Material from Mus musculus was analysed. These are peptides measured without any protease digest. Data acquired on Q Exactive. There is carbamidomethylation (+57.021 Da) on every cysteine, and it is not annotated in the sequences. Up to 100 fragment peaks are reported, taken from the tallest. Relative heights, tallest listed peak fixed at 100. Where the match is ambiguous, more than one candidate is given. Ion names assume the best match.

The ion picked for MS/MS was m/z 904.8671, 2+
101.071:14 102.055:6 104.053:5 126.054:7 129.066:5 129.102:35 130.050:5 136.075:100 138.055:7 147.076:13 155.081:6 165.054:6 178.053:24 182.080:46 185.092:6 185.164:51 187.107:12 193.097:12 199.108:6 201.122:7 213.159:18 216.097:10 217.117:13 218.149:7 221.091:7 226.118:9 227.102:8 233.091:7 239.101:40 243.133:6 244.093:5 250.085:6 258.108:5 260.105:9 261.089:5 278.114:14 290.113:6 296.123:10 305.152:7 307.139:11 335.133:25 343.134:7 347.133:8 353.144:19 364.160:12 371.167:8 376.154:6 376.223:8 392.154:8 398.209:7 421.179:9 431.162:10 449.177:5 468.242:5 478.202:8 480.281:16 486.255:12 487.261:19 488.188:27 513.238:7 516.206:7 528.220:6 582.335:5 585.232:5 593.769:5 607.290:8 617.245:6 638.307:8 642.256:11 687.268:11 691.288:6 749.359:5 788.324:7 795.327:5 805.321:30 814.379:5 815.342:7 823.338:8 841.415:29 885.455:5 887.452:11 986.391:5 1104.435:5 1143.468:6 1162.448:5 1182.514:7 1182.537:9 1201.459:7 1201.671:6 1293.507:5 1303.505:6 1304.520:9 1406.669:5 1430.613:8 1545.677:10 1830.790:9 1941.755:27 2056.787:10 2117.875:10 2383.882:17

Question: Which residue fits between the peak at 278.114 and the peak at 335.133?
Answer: The gap comes to 57.019. The residue that fits is glycine (G), residue mass 57.021.

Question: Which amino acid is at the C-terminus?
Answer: Tyrosine (Y).

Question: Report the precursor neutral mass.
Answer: Evaluating 2 × (m/z − 1.00728) gives 1807.720 Da.

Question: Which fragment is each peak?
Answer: 182.080 (y1 +Y), 239.101 (y2 +G), 296.123 (y3 +G), 353.144 (y4 +G), 516.206 (y5 +Y), 687.268 (y8 +GGG), 986.391 (y11 +GNQ), 278.114 (b3 +GGY), 335.133 (b4 +G), 392.154 (b5 +G), 449.177 (b6 +G), 823.338 (b10), 1293.507 (b16), 221.091 (y2-H2O), 260.105 (b3-H2O), 431.162 (b6-H2O), 488.188 (b7-H2O), 585.232 (b8-H2O), 642.256 (b9-H2O), 805.321 (b10-H2O), 1104.435 (b13-H2O), 1162.448 (b14-NH3), 307.139 (a4), 364.160 (a5), 421.179 (a6), 101.071 (Q immonium), 136.075 (Y immonium)

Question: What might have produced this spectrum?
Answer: GGYGGGGPGYGNQGGGYGGGY [99%]

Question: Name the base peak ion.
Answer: m/z 136.075 is Y immonium: the immonium ion of tyrosine.

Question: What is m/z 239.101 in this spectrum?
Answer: The peak at m/z 239.101 is y2: the last 2 residues (GY), charge 1+.

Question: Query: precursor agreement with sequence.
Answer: The mass error is +0.6 ppm, as the calculated m/z is 904.8666.

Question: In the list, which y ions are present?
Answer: y1, y2, y3, y4, y5, y8 and y11.